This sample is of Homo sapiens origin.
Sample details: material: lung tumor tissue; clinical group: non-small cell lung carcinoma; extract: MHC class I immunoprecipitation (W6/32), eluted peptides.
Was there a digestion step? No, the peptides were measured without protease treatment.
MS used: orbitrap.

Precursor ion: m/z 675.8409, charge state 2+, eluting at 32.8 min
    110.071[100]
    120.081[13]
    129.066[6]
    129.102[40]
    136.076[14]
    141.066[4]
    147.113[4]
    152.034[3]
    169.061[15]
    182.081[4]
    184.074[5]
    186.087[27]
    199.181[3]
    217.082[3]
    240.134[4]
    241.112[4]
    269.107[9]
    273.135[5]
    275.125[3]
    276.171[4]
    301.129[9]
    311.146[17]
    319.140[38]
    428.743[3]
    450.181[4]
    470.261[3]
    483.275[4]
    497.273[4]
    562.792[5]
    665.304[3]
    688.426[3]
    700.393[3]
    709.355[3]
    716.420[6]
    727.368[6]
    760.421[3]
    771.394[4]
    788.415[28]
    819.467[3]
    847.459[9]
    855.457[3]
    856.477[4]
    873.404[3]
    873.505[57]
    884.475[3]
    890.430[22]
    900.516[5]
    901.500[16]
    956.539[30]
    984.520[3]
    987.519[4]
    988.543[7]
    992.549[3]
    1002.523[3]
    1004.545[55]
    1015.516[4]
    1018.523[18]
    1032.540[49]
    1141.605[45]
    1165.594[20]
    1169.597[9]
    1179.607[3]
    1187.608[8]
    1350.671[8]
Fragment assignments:
ion	m/z
y(1)	182.081
y(2)	319.140
y(3)	450.181
y(7)	890.430
y(8)	1018.523
y(9)	1165.594
b(2)	186.087
b(7)	788.415
b(8)	901.500
b(9)	1032.540
b(10)	1169.597
y(2)-H2O	301.129
y(7)-NH3	873.404
b(2)-NH3	169.061
b(7)-NH3	771.394
b(8)-NH3	884.475
b(9)-NH3	1015.516
a(7)	760.421
a(8)	873.505
a(9)	1004.545
a(10)	1141.605
precursor	1350.671
internal-MH-CO	241.112
internal-MH	269.107
internal-FK	276.171
H immonium	110.071
F immonium	120.081
Y immonium	136.076
What it could be:
1. GQFKGRNIMHY: almost certain, 99%
Calculated monoisotopic mass: 1349.6663 Da | Mass error: +0.7 ppm | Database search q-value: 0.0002 | Source protein: Nuclear receptor subfamily 1 group D member 2 (NR1D2, Q14995) | Protein's organism: Homo sapiens | Stretches of unproven order: G1-Q2, G5-N7